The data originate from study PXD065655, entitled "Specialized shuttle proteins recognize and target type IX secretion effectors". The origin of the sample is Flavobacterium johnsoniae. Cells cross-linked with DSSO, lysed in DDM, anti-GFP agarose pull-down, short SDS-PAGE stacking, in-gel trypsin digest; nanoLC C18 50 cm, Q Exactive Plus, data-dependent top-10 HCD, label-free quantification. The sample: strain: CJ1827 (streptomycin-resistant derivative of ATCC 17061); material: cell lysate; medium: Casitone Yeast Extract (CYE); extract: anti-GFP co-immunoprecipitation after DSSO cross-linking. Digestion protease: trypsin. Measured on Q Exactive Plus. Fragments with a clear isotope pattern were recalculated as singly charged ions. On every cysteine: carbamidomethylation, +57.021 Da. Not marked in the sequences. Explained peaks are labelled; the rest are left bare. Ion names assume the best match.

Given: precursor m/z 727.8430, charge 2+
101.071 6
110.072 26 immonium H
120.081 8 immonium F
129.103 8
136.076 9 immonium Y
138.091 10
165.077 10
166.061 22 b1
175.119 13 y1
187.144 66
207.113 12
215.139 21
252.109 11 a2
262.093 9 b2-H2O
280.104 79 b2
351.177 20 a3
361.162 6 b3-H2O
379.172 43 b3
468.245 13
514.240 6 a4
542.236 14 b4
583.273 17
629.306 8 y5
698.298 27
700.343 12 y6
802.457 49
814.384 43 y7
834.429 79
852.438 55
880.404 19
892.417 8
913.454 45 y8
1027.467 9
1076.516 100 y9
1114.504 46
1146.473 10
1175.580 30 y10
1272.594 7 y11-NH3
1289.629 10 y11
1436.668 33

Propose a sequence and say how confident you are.
[Formyl]-HNVYVNAGFYSR (very likely)

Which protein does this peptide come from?
TonB-dependent Receptor Plug Domain (SAMN05444388_10978, A0A1M5S0F2), residues 644 to 655.

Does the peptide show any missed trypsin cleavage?
It has none.

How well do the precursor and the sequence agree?
By calculation the m/z is 727.8442, which means an error of -1.7 ppm.

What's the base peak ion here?
m/z 1076.516 is assigned as y9, that is, the last 9 residues (YVNAGFYSR), charge 1+.